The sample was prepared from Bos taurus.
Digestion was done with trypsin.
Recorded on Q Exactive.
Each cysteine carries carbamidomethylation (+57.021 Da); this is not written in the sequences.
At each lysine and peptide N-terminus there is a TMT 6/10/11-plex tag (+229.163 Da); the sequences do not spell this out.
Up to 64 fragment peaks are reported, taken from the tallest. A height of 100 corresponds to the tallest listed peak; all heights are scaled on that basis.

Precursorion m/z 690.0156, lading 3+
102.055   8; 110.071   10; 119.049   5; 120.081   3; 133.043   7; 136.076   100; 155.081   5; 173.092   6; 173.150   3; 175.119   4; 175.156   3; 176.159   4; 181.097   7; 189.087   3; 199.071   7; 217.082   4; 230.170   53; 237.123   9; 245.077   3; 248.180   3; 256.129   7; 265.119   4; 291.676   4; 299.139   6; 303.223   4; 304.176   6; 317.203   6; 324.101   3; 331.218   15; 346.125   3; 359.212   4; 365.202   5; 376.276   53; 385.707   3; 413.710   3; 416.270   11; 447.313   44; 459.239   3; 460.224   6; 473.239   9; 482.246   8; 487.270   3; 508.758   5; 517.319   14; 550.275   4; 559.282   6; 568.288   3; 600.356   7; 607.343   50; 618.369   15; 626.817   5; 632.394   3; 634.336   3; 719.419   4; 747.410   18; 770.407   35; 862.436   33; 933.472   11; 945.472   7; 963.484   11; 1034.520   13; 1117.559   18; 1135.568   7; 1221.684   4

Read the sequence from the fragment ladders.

Since the precursor at m/z 690.0156 has charge 3+, its neutral mass is 2067.025 Da.

Stepping through the y ions from the C-terminus, beginning from water plus a proton (19.018):
y1 376.276: +357.258 = K(+229.16)
y2 447.313: +71.037 = A
y3 607.343: +160.030 = C(+57.02)
y4 770.407: +163.064 = Y
y5 933.472: +163.065 = Y
Last y ion to MH+: 1134.56 = an unread stretch

b ladder (N-terminus first), start = proton (1.007):
b1 317.203: +316.196 = S with the terminal +229.16
b2 416.270: +99.067 = V
b3 517.319: +101.049 = T
b4 618.369: +101.050 = T
b5 747.410: +129.041 = E
b6 862.436: +115.026 = D
b7 963.484: +101.048 = T
b8 1034.520: +71.036 = A
b9 1135.568: +101.048 = T

The match is the peptide SVTTEDTATYYCAK. Its calculated mass is 2067.024 Da.

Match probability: 0.99
Matched peaks: Imm-E 102.055, Imm-C(cam) 133.043, Imm-Y 136.076, internal TA-H2O 155.081, internal TA 173.092, internal DT-CO 189.087, internal DT-H2O 199.071, internal DT 217.082, intact tag 230.170, internal TY-CO 237.123, internal ED 245.077, internal TY 265.119, y3++ 304.176, b1+ 317.203, internal YC 324.101, internal TED 346.125, y1+ 376.276, y4++ 385.707, b2+ 416.270, y2+ 447.313, y6-H2O++ 508.758, b3+ 517.319, b4-H2O+ 600.356, y3+ 607.343, b4+ 618.369, a5+ 719.419, b5+ 747.410, y4+ 770.407, b6+ 862.436, y5+ 933.472, b7-H2O+ 945.472, b7+ 963.484, b8+ 1034.520, b9-H2O+ 1117.559, b9+ 1135.568